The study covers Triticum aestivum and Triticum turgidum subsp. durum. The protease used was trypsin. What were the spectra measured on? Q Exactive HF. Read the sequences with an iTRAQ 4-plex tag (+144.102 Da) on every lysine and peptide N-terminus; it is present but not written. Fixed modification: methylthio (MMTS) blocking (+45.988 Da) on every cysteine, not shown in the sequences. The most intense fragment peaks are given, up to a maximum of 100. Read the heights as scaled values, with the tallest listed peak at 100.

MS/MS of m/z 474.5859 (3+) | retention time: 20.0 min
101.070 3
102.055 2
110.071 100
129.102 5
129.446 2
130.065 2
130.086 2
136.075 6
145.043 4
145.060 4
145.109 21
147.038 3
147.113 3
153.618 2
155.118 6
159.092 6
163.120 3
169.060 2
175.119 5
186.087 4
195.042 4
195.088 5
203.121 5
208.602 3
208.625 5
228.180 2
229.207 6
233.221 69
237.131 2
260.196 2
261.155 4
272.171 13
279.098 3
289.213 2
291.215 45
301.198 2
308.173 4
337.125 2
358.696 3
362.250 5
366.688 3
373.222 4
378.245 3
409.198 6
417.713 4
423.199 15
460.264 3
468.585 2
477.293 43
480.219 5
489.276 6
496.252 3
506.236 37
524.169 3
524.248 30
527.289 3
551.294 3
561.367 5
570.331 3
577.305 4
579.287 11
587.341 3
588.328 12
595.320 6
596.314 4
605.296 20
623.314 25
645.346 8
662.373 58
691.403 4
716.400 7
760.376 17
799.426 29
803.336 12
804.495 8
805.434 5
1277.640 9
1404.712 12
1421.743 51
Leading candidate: YDTVHGQWK - near certain, 99%
Modifications: only the fixed ones | Formula: C60[13C]6H96N16[15N]2O17 | Mass error: +1.1 ppm | Explained intensity: 66% | Cleavages seen: 8 of 8 | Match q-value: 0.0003 | Residues the ladder does not order: none
What each peak is:
  101.07 Imm-Q
  110.07 Imm-H
  136.08 Imm-Y
  145.11 tag ion
  159.09 Imm-W
  186.09 internal-GQ
  195.09 internal-HG
  291.22 y1
  308.17 b1
  409.20 b6++
  423.20 b2
  460.26 y2-NH3
  468.59 p-H2O+++
  477.29 y2
  496.25 a3
  506.24 b3-H2O
  524.25 b3
  587.34 y3-H2O
  588.33 y3-NH3
  595.32 a4
  605.30 b4-H2O
  623.31 b4
  645.35 y4-NH3
  662.37 y4
  760.38 b5
  799.43 y5
  1421.74 p